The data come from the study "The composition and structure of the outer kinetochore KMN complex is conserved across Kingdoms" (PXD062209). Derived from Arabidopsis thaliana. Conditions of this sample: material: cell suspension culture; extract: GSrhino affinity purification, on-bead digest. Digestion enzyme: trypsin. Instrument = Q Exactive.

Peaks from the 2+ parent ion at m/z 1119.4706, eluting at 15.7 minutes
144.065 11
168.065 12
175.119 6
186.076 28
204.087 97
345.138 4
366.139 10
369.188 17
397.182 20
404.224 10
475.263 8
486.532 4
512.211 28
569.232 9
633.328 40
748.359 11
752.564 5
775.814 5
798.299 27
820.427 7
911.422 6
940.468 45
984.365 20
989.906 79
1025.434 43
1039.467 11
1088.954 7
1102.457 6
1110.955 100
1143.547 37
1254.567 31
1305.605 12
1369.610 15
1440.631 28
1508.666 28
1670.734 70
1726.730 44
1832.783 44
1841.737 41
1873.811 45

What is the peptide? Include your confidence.
1. STAHDGGGDADTNQYDSAAGATR | 99%

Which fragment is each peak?
1110.955 [precursor-NH3(2+)]; 989.906 [y20(2+)]; 1726.730 [y18]; 1025.434 [y21(2+)]; 1841.737 [y19]; 633.328 [y7]; 1254.567 [y12]; 1440.631 [y14]; 512.211 [b5]; 798.299 [b9]; 397.182 [b4]; 984.365 [b11]; 369.188 [a4]; 1369.610 [y13]; 748.359 [y8]; 1039.467 [y10]; 404.224 [y4]; 569.232 [b6]; 475.263 [y5]; 175.119 [y1]; 911.422 [y9]; 345.138 [int. DSAA]

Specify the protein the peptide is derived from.
Transcription factor bHLH129 (BHLH129, Q9ZW81), residues 9 to 31; it is shared, with other genes numbering 1.

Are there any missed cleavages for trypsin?
None.

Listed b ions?
b4, b5, b6, b9 and b11.

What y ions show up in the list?
y1, y4, y5, y7, y8, y9, y10, y12, y13, y14, y18, y19, y20 and y21.